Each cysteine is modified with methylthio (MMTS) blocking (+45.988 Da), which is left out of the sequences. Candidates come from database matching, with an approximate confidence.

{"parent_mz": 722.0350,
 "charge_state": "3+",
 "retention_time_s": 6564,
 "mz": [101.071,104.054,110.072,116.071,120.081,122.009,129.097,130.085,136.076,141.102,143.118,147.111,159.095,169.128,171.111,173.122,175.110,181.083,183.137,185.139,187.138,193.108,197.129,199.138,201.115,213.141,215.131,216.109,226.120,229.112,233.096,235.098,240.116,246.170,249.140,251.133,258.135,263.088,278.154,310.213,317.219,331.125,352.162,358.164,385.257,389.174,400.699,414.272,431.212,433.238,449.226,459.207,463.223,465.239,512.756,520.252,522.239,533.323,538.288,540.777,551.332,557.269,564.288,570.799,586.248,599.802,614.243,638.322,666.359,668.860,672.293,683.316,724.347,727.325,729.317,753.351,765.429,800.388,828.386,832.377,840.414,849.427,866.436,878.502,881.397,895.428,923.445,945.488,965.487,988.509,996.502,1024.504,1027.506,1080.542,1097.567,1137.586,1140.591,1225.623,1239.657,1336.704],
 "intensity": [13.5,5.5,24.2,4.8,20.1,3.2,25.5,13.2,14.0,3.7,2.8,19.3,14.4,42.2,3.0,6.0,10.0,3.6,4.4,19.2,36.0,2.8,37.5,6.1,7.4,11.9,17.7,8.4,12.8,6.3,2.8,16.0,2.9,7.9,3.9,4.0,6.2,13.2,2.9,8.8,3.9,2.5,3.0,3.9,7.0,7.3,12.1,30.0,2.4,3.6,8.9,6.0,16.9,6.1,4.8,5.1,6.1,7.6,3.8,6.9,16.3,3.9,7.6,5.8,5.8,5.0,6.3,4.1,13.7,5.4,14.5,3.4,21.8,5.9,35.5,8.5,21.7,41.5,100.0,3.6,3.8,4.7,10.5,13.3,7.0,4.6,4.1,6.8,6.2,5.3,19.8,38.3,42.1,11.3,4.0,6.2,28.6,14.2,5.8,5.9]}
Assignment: VGREDDGVPVICLVDHPAVK
Est. probability: 99%
Chemical formula: C93H154N26O29S2 | Share of listed intensity explained: 44% | Bond coverage: 14 of 19 | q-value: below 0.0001 | From protein: Cell adhesion molecule 1 (CADM1, A0A8V0ZZ84) | Species: Gallus gallus | Order not shown by the fragments: V1-D5, A18-V19
Matched peaks: imm. H (110.072), y1-NH3 (130.085), y1 (147.111), internal PVI (310.213), y3 (317.219), internal VDH (352.162), y4 (414.272), internal PVIC (459.207), b9²⁺ (463.223), b10²⁺ (512.756), y5 (551.332), b5 (557.269), y10²⁺ (570.799), y6 (666.359), y12²⁺ (668.860), b6 (672.293), b7 (729.317), y7 (765.429), a8 (800.388), b8 (828.386), y8 (878.502), b10 (1024.504), y9 (1027.506), b11 (1137.586), y10 (1140.591), y11 (1239.657), y12 (1336.704)

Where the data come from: The sample was sourced from Gallus gallus. Recorded for this sample: strain: specific-pathogen-free White Leghorn; material: spleen; time: 4 days post-infection. The proteins were cleaved with trypsin. Note that the instrument was Q Exactive.